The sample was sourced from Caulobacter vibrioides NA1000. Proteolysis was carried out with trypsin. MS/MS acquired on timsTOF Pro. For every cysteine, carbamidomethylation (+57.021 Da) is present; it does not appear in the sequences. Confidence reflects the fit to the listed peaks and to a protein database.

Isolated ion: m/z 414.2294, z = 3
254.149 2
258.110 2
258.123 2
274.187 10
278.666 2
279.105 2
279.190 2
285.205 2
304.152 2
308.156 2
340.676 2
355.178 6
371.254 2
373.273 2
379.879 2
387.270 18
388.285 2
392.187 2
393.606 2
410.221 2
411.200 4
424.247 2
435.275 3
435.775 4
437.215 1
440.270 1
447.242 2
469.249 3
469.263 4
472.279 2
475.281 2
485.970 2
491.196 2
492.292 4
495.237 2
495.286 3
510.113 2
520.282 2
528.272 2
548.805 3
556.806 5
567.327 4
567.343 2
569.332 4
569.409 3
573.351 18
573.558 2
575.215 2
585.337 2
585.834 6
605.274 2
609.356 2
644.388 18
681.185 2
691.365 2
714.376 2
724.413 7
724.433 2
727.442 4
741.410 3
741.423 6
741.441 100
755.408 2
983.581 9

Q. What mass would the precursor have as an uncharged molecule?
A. 1239.666 Da, where the mass equals 3 times (m/z − 1.00728).

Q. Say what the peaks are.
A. 258.110 b3, 258.123 internal-AW, 274.187 y2, 278.666 y4-NH3++, 355.178 internal-PAW, 387.270 y3, 435.275 y7++, 492.292 y9++, 556.806 y10++, 567.327 internal-PAWLV, 573.351 y4, 644.388 y5, 724.413 y6-NH3, 741.441 y6, 983.581 y9

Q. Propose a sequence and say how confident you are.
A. AGEGGKPAWLVR (prob. 99%)

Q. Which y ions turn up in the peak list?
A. y2, y3, y4, y5, y6, y7, y9 and y10.

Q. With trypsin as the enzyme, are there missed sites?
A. No missed cleavages.

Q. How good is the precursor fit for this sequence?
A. Since the calculated m/z is 414.2314, the error works out to -4.9 ppm.

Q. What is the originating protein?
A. Heme chaperone-apocytochrome heme-lyase (CCNA_02848, A0A0H3CBM0), residues 606 to 617.